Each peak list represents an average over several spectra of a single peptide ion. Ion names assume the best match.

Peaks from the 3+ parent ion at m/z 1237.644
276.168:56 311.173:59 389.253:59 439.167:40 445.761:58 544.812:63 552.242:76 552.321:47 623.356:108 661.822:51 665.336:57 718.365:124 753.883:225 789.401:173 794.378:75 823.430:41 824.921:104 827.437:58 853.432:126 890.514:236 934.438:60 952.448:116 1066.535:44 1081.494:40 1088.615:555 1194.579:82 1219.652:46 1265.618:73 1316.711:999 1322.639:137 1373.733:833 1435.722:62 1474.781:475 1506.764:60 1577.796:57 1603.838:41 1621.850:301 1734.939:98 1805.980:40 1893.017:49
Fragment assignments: 276.168 (y2 +TR); 389.253 (y3 +L); 552.321 (y4 +Y); 623.356 (y5 +A); 890.514 (y8 +PAV); 445.761 (y8^2); 1088.615 (y10 +PT); 544.812 (y10^2); 1219.652 (y11 +M); 1316.711 (y12 +P); 1373.733 (y13 +G); 1474.781 (y14 +T); 1621.850 (y15 +F); 1734.939 (y16 +L); 1805.980 (y17 +A); 1893.017 (y18 +S); 665.336 (b6); 794.378 (b7 +E); 952.448 (b9 +SA); 1194.579 (b11 +LE); 1265.618 (b12 +A); 1322.639 (b13 +G); 1435.722 (b14 +L); 1506.764 (b15 +A); 1577.796 (b16 +A); 1603.838 (y15-18); 934.438 (b9-18); 439.167 (internal SGYM)
Plausible peptides:
#1 ISGYMLESALEAGLAAAGLSALFTGPMPTPAVAYLTR (99%)
Mods: none
Molecular formula: C168H268N40O50S2
Theoretical neutral mass: 3709.9099 Da
Share of listed intensity explained: 81%
Bond coverage: 23 of 36

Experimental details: The biological source of the sample is Escherichia coli. The technique used to fragment the peptides was HCD.